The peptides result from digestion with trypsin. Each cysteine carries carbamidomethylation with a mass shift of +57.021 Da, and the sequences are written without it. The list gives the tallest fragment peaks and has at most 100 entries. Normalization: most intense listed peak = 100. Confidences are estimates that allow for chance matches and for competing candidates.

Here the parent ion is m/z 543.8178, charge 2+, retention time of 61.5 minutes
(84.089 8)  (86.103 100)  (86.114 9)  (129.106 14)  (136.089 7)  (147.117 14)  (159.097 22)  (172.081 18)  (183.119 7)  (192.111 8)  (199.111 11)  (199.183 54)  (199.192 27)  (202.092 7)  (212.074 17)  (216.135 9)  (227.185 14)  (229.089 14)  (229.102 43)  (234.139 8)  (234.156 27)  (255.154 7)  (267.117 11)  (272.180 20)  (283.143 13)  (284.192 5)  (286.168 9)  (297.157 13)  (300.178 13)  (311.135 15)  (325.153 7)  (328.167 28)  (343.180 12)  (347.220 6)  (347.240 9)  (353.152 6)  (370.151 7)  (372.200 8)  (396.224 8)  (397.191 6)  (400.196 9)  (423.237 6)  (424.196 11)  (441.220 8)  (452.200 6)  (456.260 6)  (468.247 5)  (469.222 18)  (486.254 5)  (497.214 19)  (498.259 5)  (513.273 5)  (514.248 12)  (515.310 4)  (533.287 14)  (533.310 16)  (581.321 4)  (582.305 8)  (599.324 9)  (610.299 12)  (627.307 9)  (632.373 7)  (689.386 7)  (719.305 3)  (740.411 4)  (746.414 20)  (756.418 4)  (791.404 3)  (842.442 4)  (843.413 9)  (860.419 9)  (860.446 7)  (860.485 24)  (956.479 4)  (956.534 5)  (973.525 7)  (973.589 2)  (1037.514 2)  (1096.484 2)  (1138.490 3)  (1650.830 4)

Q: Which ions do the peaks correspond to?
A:
147.117 → y1
234.139 → y2
347.220 → y3
533.310 → y4
632.373 → y5
689.386 → y6
746.414 → y7
860.446 → y8
973.525 → y9
740.411 → b7
216.135 → y2-H2O
515.310 → y4-H2O
842.442 → y8-H2O
843.413 → y8-NH3
956.534 → y9-NH3
199.183 → a2

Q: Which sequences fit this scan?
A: LLNGGVWLSK
How sure: very strong, 99%

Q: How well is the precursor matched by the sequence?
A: A theoretical m/z of 543.8189 puts the error at -2.1 ppm.

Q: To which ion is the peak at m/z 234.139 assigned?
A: The signal at m/z 234.139 corresponds to y2, namely the last 2 residues (SK), charge 1+.